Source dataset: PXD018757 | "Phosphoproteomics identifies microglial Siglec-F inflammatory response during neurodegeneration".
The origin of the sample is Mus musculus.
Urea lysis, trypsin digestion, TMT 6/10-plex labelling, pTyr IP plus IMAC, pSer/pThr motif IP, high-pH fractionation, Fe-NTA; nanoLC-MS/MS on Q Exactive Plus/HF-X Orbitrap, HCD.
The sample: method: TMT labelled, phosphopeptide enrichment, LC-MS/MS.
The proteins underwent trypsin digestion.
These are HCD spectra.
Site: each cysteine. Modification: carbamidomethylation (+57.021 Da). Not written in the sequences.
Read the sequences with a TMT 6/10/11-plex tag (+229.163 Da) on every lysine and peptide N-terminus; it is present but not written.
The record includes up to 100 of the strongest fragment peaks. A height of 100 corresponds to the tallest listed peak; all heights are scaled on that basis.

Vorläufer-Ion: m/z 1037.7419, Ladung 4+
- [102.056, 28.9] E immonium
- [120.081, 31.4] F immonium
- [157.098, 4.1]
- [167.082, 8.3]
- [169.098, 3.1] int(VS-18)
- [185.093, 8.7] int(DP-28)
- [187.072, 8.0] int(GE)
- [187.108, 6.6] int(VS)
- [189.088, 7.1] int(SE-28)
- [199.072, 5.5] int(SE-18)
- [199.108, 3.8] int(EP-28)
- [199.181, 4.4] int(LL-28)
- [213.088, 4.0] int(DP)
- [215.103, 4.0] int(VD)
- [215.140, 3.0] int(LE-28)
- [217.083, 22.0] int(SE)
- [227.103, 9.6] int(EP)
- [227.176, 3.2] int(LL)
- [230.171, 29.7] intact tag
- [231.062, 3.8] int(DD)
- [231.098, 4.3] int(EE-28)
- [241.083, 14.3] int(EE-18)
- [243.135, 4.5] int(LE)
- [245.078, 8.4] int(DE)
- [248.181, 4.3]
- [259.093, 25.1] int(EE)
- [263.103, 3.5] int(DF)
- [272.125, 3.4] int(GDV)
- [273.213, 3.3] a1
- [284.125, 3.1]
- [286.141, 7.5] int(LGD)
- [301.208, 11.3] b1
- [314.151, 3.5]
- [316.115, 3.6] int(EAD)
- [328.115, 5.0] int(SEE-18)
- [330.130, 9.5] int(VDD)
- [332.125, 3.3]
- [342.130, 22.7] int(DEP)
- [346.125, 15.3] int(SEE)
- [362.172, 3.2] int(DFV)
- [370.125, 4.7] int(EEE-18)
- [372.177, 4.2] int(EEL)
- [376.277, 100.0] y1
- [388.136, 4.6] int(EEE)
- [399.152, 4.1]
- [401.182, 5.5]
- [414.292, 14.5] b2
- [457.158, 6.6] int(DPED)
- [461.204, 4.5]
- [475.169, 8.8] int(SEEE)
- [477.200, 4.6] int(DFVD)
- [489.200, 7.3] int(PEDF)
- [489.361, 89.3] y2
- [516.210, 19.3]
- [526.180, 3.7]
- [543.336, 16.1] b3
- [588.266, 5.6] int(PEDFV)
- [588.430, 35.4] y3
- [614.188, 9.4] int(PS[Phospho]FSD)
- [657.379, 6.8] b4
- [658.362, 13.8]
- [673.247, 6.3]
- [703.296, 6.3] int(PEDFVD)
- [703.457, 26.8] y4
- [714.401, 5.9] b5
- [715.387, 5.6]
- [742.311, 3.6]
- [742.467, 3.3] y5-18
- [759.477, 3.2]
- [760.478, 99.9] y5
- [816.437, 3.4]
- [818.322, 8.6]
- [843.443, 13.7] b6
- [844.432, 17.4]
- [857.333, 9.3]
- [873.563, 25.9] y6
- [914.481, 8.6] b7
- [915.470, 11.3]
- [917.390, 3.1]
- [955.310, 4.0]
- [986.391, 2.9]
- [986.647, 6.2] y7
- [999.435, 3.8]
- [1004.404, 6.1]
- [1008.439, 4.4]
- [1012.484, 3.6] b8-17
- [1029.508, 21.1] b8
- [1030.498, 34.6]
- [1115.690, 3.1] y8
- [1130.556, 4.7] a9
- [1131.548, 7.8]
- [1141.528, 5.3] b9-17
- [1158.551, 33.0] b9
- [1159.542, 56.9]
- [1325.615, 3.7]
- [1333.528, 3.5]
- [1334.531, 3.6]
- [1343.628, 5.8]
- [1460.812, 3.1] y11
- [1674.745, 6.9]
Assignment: ALENGEADEPS[Phospho]FSDPEDFVDDVSEEELLGDVLK, probability 0.55; else ALENGEADEPSFS[Phospho]DPEDFVDDVSEEELLGDVLK, probability 0.35; else ALENGEADEPSFSDPEDFVDDVS[Phospho]EEELLGDVLK, probability 0.05
Source protein: Eukaryotic translation initiation factor 3 subunit B (Eif3b, Q8JZQ9)
Protein positions: 131-163
Taxon: Mus musculus
Neutral mass: 4146.938 Da